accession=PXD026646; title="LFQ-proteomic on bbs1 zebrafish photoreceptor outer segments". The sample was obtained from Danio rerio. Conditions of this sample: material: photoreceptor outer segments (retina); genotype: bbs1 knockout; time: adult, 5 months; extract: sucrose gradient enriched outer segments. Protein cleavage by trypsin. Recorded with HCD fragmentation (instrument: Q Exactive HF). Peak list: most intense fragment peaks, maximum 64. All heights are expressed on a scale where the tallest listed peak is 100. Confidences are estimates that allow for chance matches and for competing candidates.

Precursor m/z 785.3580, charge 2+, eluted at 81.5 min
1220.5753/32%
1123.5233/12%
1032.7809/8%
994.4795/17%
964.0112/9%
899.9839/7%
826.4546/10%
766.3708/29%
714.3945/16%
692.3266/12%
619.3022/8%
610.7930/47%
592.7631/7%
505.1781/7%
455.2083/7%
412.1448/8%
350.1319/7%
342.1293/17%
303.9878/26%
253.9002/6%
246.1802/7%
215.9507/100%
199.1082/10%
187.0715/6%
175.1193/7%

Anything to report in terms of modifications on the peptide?
No, there is none to report.

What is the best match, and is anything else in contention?
GEYPEDIFSIEDR (prob. 99%)

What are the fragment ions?
| m/z | ion |
|---|---|
| 175.1193 | y1 |
| 187.0715 | b2 |
| 342.1293 | internal-PED |
| 350.1319 | b3 |
| 610.7930 | y10^2+ |
| 619.3022 | y5 |
| 692.3266 | y11^2+ |
| 766.3708 | y6 |
| 994.4795 | y8 |
| 1123.5233 | y9 |
| 1220.5753 | y10 |

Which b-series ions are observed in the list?
b2 and b3.

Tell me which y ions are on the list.
y1, y5, y6, y8, y9, y10 and y11.

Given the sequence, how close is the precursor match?
theoretical_mz=785.3570; error=+1.3 ppm.